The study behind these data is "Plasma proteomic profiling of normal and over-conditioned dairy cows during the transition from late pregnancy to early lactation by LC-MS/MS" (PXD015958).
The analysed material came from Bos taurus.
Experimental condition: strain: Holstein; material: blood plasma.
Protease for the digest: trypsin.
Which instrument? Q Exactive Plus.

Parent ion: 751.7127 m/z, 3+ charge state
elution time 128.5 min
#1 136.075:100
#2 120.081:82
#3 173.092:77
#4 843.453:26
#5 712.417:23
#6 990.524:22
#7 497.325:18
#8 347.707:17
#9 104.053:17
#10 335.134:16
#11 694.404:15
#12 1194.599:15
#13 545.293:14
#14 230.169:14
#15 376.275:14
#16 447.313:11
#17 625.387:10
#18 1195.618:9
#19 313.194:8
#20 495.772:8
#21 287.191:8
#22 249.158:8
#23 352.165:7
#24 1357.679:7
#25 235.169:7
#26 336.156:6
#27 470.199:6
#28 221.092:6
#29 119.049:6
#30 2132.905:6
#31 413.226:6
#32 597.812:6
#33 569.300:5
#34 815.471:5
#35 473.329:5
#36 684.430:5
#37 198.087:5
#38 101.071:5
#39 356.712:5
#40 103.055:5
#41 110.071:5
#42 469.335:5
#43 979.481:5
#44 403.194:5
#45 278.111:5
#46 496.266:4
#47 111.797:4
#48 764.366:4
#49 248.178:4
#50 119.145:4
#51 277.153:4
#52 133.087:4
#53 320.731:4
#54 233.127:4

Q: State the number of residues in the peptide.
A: Number of residues: 18.

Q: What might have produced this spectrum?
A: [TMT6plex]-GPIQSMFFGYLLYGNYPG [99%]

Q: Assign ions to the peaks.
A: 101.07 (Q immonium); 104.05 (M immonium); 120.08 (F immonium); 136.08 (Y immonium); 173.09 (y2); 221.09 (internal-GY); 230.17 (cleaved tag); 249.16 (internal-YL-CO); 277.15 (internal-YL); 278.11 (internal-NY); 287.19 (b1); 335.13 (internal-YGN); 336.16 (y3); 352.17 (internal-FFG); 469.34 (a3); 497.33 (b3); 625.39 (b4); 694.40 (b5-H2O); 712.42 (b5); 843.45 (b6); 990.52 (b7); 1194.60 (b9); 1357.68 (b10)

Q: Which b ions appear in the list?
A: b1, b3, b4, b5, b6, b7, b9 and b10.

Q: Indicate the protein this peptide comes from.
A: Protein HP-25 homolog 2 (Q2KIU3), residues 198 to 215 (not unique: other genes encoding it, 2).

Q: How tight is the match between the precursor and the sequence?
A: Calculation gives m/z 751.7132, hence an error of -0.7 ppm.

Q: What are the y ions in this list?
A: y2 and y3.